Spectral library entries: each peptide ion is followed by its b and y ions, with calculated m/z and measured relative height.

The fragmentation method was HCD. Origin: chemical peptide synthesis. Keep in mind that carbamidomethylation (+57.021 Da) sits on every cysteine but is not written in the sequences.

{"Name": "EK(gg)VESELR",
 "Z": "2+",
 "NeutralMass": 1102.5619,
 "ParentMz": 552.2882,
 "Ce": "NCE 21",
 "productMz": [175.119,288.203,372.188,471.256,487.767,504.278,633.320,732.389,816.373],
 "RelativeIntensity": [14,30,36,21,10,38,70,100,12],
 "assignment": ["y1","y2","b2","b3","y7(2+)","y4","y5","y6","b6"]}

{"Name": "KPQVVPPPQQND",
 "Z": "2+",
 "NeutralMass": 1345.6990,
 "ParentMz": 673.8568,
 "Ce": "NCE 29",
 "productMz": [134.045,226.155,248.088,325.205,354.214,373.732,376.146,422.258,453.282,486.287,504.205,550.317,552.350,601.258,607.338,649.403,698.310,746.456,795.363,843.509,894.432,971.567,1099.626],
 "RelativeIntensity": [1,5,13,19,2,11,9,3,9,5,1,9,100,12,4,16,12,17,70,5,4,36,12],
 "assignment": ["y1","b2","y2","b6(2+)","b3","b7(2+)","y3","b8(2+)","b4","b9(2+)","y4","b10(2+)","b5","y5","b11(2+)","b6","y6","b7","y7","b8","y8","b9","b10"]}

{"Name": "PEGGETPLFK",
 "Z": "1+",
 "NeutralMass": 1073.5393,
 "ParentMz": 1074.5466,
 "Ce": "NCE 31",
 "productMz": [227.103,294.181,470.188,504.318,571.236,605.366,668.289,781.373,848.451,928.441],
 "RelativeIntensity": [7,27,14,100,23,16,9,21,22,19],
 "assignment": ["b2","y2","b5","y4","b6","y5","b7","b8","y8","b9"]}

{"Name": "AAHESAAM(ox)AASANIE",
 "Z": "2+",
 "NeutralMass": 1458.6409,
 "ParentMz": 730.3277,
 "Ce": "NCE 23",
 "productMz": [148.060,261.145,280.140,375.187,409.183,428.685,446.225,464.203,496.215,507.719,533.257,543.238,567.252,600.259,604.294,638.289,656.801,675.331,785.325,856.362,927.399,1014.431,1085.468,1199.511],
 "RelativeIntensity": [3,18,1,8,2,6,4,10,1,10,7,6,3,55,2,5,100,3,9,10,24,8,7,17],
 "assignment": ["y1","y2","b3","y3","b4","b9(2+)","y4","b10(2+)","b5","b11(2+)","y5","b12(2+)","b6","b13(2+)","y6","b7","b14(2+)","y7","b8","b9","b10","b11","b12","b13"]}

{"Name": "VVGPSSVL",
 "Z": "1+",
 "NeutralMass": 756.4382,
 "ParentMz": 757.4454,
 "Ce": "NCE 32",
 "productMz": [199.144,231.170,256.166,318.202,353.218,440.250,502.287,527.282,559.309,626.351,658.377],
 "RelativeIntensity": [12,7,18,9,3,12,83,40,100,28,17],
 "assignment": ["b2","y2","b3","y3","b4","b5","y5","b6","y6","b7","y7"]}

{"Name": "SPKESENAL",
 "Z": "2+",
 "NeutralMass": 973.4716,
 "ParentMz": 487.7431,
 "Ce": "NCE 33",
 "productMz": [132.102,185.092,203.139,313.187,329.656,386.677,422.196,442.230,529.262,658.304,772.347,790.394,843.384],
 "RelativeIntensity": [100,22,63,19,9,46,13,22,15,61,90,8,49],
 "assignment": ["y1","b2","y2","b3","b6(2+)","b7(2+)","b8(2+)","b4","b5","b6","b7","y7","b8"]}

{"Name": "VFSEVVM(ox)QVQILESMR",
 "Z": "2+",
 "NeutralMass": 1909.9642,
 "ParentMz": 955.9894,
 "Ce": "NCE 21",
 "productMz": [175.119,306.159,393.191,463.219,522.234,562.287,635.318,661.356,748.402,789.405,808.391,832.921,876.461,936.450,975.529,1035.518,1103.588,1163.577,1250.623,1276.661,1349.692,1389.745,1448.760],
 "RelativeIntensity": [25,12,62,25,75,62,88,38,38,25,12,38,100,25,38,62,38,25,88,38,50,25,12],
 "assignment": ["y1","y2","y3","b4","y4","b5","y5","b6","y6","y13(2+)","b7","y14(2+)","y7","b8","y8","b9","y9","b10","y10","b11","y11","b12","y12"]}

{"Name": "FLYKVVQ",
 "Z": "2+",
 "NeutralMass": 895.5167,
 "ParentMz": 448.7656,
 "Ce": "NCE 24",
 "productMz": [147.076,246.145,261.160,375.231,473.308,552.318,636.372,651.386,749.456,750.455],
 "RelativeIntensity": [18,6,27,3,6,3,100,8,18,19],
 "assignment": ["y1","y2","b2","y6(2+)","y4","b4","y5","b5","y6","b6"]}